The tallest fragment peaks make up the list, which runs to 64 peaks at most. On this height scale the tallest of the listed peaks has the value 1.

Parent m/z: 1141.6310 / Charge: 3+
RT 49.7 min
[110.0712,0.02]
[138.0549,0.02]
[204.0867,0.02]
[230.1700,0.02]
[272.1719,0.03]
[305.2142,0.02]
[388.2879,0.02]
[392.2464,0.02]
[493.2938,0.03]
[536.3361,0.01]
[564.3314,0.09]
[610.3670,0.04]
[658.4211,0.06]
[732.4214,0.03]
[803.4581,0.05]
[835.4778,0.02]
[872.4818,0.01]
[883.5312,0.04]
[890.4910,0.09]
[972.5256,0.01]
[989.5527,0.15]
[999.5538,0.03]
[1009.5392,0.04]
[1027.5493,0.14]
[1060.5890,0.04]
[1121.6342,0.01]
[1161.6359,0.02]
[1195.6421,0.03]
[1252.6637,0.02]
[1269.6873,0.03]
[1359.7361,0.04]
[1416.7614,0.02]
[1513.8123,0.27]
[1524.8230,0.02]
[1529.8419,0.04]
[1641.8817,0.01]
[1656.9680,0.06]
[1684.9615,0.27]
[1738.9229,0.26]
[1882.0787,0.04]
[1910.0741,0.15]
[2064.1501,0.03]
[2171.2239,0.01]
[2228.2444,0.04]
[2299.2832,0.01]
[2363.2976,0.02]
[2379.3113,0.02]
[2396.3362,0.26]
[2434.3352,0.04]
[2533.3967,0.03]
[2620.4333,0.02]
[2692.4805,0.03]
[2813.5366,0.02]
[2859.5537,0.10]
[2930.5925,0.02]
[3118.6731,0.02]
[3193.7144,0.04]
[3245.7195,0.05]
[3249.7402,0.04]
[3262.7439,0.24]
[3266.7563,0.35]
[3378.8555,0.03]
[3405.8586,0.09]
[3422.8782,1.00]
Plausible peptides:
#1 [TMTpro]-STAPAASHPAGK[TMTpro]PQPGPTTAPGPQPAGLPR	0.99
Mods: a TMTpro tag on the N-terminus and a TMTpro tag on K12 | Chemical formula: C139[13C]14H246N40[15N]4O44 | Calculated mass: 3421.8716 Da | Mass error: -0.1 ppm | Intensity explained: 78% | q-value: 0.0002 | From protein: Protein bassoon (Bsn, O88778) | Protein's organism: Rattus norvegicus | Measured neutral mass: 3421.871 Da
Fragment annotation: p+ at 3422.8782, y(16)+ at 1513.8123, b(12)+ at 1684.9615, y(22)+ at 2396.3362, y(18)+ at 1738.9229, y(10)+ at 989.5527, b(14)+ at 1910.0741, b(8)+ at 1027.5493, y(27)+ at 2859.5537, b(3)+ at 564.3314, b(7)+ at 890.4910, a(12)+ at 1656.9680, K[TMTpro]PQ internal at 658.4211, b(6)+ at 803.4581, b(8)-H2O+ at 1009.5392, y(14)+ at 1359.7361, y(11)+ at 1060.5890, b(20)+ at 2434.3352, y(20)+ at 2228.2444, y(6)+ at 610.3670, a(14)+ at 1882.0787, PAGK[TMTpro]PQ internal at 883.5312, a(8)+ at 999.5538, b(5)+ at 732.4214, y(23)+ at 2533.3967, y(2)+ at 272.1719, b(16)+ at 2064.1501, b(2)+ at 493.2938, b(10)+ at 1195.6421, y(15)+ at 1416.7614, y(22)-NH3+ at 2379.3113, b(24)+ at 2813.5366, b(1)+ at 392.2464, y(12)+ at 1161.6359, imm(H) at 110.0712, y(24)+ at 2620.4333, whole tag at 305.2142, y(8)+ at 835.4778, y(28)+ at 2930.5925, b(11)+ at 1252.6637, b(19)+ at 2363.2976, y(10)-NH3+ at 972.5256, a(3)+ at 536.3361, y(19)+ at 2171.2239, y(21)+ at 2299.2832, y(17)+ at 1641.8817, b(7)-H2O+ at 872.4818

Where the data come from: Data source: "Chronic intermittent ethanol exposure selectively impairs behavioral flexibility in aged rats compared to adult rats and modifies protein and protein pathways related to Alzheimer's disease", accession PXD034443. Material from Rattus norvegicus was analysed. Sample conditions: material: hippocampus; time: young adult (8 weeks old at start); tmt mix: ethanol gavage and water gavage rats; fraction: 7. Cleavage enzyme: trypsin. What were the spectra measured on? Q Exactive HF.